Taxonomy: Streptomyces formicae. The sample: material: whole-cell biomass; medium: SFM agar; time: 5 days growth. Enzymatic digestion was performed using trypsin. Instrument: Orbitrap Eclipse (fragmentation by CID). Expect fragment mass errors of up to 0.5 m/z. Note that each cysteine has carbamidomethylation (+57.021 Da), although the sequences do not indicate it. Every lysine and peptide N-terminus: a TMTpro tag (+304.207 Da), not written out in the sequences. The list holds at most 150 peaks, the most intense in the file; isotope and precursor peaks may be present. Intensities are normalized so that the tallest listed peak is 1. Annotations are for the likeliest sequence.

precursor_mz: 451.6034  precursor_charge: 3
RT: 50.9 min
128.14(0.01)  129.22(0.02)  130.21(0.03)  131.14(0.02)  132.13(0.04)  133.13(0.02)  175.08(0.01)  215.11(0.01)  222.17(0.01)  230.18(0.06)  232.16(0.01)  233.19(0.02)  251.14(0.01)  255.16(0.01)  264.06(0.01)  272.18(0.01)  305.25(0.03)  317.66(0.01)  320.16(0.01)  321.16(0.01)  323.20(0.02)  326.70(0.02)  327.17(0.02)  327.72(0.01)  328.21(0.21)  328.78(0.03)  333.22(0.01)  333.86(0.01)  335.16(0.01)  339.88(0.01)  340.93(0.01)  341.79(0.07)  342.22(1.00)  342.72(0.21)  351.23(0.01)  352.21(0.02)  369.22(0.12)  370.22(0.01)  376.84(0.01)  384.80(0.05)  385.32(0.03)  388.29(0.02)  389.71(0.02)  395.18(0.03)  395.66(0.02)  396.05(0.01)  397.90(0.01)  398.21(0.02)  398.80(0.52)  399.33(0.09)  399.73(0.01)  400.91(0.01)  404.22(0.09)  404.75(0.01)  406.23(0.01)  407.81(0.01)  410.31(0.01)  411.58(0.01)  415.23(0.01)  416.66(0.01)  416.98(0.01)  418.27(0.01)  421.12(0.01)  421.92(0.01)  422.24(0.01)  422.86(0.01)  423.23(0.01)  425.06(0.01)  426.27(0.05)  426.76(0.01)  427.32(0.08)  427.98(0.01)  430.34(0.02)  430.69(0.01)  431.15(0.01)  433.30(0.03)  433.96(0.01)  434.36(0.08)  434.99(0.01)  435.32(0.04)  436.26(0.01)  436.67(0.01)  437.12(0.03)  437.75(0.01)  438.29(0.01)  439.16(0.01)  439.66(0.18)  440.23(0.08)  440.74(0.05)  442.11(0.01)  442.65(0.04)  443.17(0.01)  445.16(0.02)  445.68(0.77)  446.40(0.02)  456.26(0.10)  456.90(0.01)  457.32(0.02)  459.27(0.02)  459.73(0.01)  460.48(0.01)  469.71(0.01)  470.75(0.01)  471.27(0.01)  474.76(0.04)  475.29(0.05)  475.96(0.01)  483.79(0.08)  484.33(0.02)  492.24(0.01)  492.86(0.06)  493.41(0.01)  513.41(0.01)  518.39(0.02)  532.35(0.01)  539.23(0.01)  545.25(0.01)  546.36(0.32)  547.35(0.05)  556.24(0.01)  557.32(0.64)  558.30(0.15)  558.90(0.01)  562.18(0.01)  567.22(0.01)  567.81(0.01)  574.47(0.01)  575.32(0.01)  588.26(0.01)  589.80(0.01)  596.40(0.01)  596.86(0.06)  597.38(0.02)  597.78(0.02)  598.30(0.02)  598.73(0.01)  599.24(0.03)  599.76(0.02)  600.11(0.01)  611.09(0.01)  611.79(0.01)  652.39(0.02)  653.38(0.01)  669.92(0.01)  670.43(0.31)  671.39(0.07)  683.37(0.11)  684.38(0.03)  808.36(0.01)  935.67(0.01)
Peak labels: 326.70 y6-H2O^2 | 342.22 b4^2 | 369.22 y3 | 370.22 y3 13C | 398.80 b5^2 | 404.22 y7^2 | 439.66 y8^2 | 445.68 parent-H2O^3 | 456.26 y4 | 475.29 b2 | 483.79 b7-H2O^2 | 492.86 b7^2 | 546.36 b3 | 547.35 b3 13C | 557.32 y5 | 558.30 y5 13C | 652.39 y6-H2O | 653.38 y6-H2O 13C | 670.43 y6 | 671.39 y6 13C | 683.37 b4 | 684.38 b4 13C
Candidate: IGAHLTSPPR
Match confidence: 99%
Chemical formula: C54[13C]7H102N16[15N]2O16
Theoretical neutral mass: 1351.7897 Da
Precursor mass error: -1.0 ppm
Share of listed intensity explained: 65%
Backbone bonds with an ion: 6 of 9
Precursor neutral mass: 1351.788 Da
Order not fixed by the main ion series: I1-G2, P8-R10